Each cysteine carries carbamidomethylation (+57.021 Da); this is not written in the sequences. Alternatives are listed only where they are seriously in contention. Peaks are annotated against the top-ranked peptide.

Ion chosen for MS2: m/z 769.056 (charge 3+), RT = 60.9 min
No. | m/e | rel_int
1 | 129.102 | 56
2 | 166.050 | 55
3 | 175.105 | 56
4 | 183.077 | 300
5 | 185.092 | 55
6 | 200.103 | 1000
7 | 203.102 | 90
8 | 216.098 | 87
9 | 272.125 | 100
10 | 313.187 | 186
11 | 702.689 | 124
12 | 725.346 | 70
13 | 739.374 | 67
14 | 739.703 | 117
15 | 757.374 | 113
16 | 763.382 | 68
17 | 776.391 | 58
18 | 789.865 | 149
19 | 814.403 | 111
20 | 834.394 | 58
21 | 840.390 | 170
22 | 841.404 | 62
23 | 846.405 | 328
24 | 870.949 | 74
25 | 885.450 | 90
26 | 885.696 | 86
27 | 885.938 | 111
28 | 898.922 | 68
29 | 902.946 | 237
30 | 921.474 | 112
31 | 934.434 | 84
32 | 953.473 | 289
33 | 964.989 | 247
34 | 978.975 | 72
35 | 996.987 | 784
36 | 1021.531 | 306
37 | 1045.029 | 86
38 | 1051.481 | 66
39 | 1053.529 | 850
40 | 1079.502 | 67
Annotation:
| m/z | ion |
|---|---|
| 183.077 | b2-NH3 |
| 200.103 | b2 |
| 313.187 | b3 |
| 702.689 | y17^3 |
| 725.346 | y11^2 |
| 763.382 | prec-NH3^3 |
| 789.865 | y12^2 |
| 814.403 | y13-CH4SO^2 |
| 846.405 | y13^2 |
| 870.949 | y14-CH4SO^2 |
| 902.946 | y14^2 |
| 921.474 | y15-CH4SO^2 |
| 953.473 | y15^2 |
| 964.989 | y16-CH4SO^2 |
| 996.987 | y16^2 |
| 1021.531 | y17-CH4SO^2 |
| 1053.529 | y17^2 |
Possible peptides:
1) AQLSTILEEEKAQQEERM(+15.99)R (confidence 90%)
Modified residues: oxidation on M18 | Molecular formula: C94H161N29O36S | Calculated monoisotopic mass: 2304.1380 Da | Matched intensity: 74% | Bonds covered: 7 of 18 | Protein match: Focal adhesion kinase 1 (PTK2, Q05397) | Residues: 674-692 | Taxon: Homo sapiens | Neutral mass: 2304.146 Da

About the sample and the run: Sample source (organism): Homo sapiens. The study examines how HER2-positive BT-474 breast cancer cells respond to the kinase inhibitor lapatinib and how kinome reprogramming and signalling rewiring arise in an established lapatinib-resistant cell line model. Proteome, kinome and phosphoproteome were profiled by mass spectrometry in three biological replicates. Conditions of this sample: material: cultured breast cancer cells; fraction: 01. The protein sample was treated with trypsin for digestion. Fragmented using HCD.